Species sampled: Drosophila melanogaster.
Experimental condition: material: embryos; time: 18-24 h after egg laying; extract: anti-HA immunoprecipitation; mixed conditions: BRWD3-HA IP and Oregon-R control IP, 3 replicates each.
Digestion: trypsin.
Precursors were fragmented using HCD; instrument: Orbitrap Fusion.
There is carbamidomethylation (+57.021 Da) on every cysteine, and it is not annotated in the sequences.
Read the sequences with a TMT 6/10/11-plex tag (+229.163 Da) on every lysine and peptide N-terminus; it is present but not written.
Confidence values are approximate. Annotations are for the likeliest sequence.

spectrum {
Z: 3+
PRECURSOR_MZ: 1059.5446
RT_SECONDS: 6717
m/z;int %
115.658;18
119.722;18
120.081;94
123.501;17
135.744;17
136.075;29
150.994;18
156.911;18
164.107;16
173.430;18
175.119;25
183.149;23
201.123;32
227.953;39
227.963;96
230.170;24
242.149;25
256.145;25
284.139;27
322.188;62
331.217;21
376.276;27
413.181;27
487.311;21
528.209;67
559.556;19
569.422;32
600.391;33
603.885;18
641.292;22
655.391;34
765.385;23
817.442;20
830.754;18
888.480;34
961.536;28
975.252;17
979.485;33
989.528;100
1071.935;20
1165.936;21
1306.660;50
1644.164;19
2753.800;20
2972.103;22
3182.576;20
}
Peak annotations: y1 +R 175.12, y2 +F 322.19, y6 765.39, y8 +VD 979.49, y11 +DIV 1306.66, b1 +T 331.22, b3 +VG 487.31, b4 +L 600.39, b6 +CG 817.44, b7 +A 888.48, b8 +T 989.53, a8 961.54, internal PWE 413.18, internal PWED 528.21, internal PWEDL 641.29, imm. F 120.08, cleaved tag 230.17
Possible sequences:
1. TVGLCGATPWEDLQIDIVVDTINDFR (0.90)
Mods: only the fixed ones; Intensity explained: 49%; Bonds covered: 11 of 25; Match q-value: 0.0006